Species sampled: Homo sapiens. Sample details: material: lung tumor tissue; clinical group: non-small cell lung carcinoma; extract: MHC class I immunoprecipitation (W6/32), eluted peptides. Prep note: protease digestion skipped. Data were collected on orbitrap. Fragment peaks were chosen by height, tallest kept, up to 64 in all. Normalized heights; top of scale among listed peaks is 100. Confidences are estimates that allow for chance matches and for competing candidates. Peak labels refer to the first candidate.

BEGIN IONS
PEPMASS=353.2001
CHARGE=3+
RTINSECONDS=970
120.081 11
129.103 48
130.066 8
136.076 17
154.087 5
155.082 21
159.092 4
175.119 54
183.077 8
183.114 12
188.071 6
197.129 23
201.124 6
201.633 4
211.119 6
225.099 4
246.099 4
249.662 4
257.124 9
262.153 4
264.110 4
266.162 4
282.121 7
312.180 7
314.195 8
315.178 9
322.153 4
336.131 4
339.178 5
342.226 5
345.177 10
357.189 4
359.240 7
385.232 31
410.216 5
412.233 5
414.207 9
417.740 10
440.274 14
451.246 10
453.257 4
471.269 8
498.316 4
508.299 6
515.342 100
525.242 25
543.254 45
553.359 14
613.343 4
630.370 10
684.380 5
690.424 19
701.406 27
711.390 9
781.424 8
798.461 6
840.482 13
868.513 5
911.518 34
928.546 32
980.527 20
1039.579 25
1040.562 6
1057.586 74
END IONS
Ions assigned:
175.119 → y1
183.077 → b2-H2O
201.633 → y3 2+
249.662 → y4-NH3 2+
314.195 → y2-NH3
339.178 → b3-H2O
357.189 → b3
385.232 → y3-NH3
410.216 → b4-H2O
498.316 → y4-NH3
515.342 → y4
525.242 → b5-H2O
543.254 → b5
613.343 → y5-NH3
630.370 → y5
684.380 → y6-NH3
701.406 → y6
840.482 → y7-NH3
911.518 → y8-NH3
928.546 → y8
1057.586 → p
Call: EARADLARR - 99%
Modifications: none
Chemical formula: C42H76N18O14
Share of listed intensity explained: 54%
Protein match: Dolichol-phosphate mannosyltransferase subunit 3 (DPM3, Q9P2X0)
Residues: 80-88
Neutral mass: 1056.578 Da